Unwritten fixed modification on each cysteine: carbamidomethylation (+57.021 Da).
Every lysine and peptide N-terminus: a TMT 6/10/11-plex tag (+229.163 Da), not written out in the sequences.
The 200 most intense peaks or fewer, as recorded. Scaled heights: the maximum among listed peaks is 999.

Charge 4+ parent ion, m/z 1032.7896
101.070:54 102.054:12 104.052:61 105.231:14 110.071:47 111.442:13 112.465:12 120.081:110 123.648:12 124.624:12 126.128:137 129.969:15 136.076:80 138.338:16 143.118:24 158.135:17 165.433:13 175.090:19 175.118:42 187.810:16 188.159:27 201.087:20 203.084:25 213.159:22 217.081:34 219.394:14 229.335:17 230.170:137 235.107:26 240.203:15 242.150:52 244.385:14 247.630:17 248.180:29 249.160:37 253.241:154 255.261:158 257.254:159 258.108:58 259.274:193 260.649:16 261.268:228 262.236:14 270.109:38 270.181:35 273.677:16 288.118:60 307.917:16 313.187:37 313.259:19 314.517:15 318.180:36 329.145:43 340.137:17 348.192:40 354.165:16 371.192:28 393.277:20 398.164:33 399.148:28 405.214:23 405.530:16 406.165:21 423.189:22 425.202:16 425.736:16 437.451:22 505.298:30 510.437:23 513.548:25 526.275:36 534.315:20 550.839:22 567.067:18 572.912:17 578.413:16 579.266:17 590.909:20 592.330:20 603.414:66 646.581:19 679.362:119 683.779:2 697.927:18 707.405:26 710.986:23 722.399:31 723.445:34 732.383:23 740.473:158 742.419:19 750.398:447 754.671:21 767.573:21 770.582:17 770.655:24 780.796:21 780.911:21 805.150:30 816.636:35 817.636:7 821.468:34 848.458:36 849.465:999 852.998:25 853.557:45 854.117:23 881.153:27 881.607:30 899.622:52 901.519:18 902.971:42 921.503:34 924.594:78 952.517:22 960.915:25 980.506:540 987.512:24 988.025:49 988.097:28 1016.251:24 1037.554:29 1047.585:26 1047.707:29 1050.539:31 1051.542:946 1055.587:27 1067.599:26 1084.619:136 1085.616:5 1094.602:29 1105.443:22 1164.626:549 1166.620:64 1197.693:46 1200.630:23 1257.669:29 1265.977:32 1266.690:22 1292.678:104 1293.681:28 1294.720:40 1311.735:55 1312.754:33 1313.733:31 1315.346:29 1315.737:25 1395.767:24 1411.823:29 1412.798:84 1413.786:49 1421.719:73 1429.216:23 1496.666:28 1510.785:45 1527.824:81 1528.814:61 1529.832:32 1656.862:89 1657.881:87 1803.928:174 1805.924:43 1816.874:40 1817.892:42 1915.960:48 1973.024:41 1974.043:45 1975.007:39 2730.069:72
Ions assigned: 849.47 is b6, 1051.54 is b8, 1164.63 is b9, 980.51 is b7, 750.40 is b5, 1803.93 is y13, 740.47 is y4, 126.13 is reporter ion, 230.17 is tag ion, 1084.62 is y7, 679.36 is b4, 120.08 is immonium F, 1292.68 is b10, 1656.86 is y12, 1412.80 is y10, 1527.82 is y11, 136.08 is immonium Y, 924.59 is y6, 1421.72 is b11, 603.41 is y3, 1166.62 is y18-NH3++, 104.05 is immonium M, 1528.81 is y11 M+1, 288.12 is int(EAS), 258.11 is int(QE), 1311.74 is y9, 101.07 is immonium Q, 242.15 is int(LQ), 110.07 is immonium H, 1197.69 is y8, 853.56 is y5, 1510.79 is y11-NH3, 329.15 is int(QEA), 175.12 is y1, 348.19 is int(AYL), 1294.72 is y9-NH3, 270.11 is int(EAS-H2O), 313.19 is int(ALQ), 318.18 is int(GLF), 270.18 is int(LVG), 821.47 is a6, 217.08 is int(SE), 723.45 is y4-NH3, 722.40 is a5, 505.30 is b2, 1293.68 is b10 M+1, 371.19 is int(LQE), 235.11 is int(AY), 1067.60 is y7-NH3, 203.08 is int(MA), 1395.77 is y10-NH3, 987.51 is y15++, 732.38 is b5-H2O, 213.16 is int(LV), 952.52 is a7, 592.33 is b3, 201.09 is int(EA), 175.09 is int(MA-CO), 102.05 is immonium E, 1085.62 is y7 M+1
Peptide matches:
  FQSSAVMALQEASEAYLVGLFEDTNLCAIHAKR (99%)
Mods: only the fixed ones
Backbone bonds with an ion: 23 of 32
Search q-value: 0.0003
Order not shown by the fragments: F1-Q2, A12-V18, G19-L20, A31-K32

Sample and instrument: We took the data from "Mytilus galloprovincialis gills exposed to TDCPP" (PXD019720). The sample material stems from Mytilus galloprovincialis. Sample conditions: run type: fraction series; material: gills; mixed conditions: control, solvent control (acetone) and TDCPP 10 µg/L at 7 and 28 days; extract: high pH reversed-phase peptide fraction; fraction: fraction 8. The peptides result from digestion with trypsin. For these measurements the instrument was LTQ Orbitrap Elite.